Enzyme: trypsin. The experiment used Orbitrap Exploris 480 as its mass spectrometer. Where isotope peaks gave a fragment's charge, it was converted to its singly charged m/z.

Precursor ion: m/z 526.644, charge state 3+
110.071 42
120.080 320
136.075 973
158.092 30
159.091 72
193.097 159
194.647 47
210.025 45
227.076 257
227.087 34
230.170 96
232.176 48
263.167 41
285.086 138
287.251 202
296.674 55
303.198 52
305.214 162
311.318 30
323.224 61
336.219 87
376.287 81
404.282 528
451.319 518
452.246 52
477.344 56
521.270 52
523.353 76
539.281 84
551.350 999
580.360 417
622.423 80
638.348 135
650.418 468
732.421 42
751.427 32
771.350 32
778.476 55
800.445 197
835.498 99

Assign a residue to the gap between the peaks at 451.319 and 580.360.
gap=129.041; residue=glutamate (E); residue mass=129.043

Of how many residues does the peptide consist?
Its length is 8 residues.

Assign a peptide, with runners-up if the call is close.
[TMTpro]-VFVQGYEK[TMTpro] [almost certain]

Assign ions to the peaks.
120.080 immonium F; 136.075 immonium Y; 305.214 intact tag; 376.287 a1+; 404.282 b1+; 451.319 y1+; 523.353 a2+; 551.350 b2+; 580.360 y2+; 622.423 a3+; 650.418 b3+; 778.476 b4+; 800.445 y4+; 835.498 b5+

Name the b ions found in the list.
b1, b2, b3, b4 and b5.

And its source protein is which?
Tyrosine--tRNA ligase, cytoplasmic (Yars1, Q4KM49), residues 467 to 474.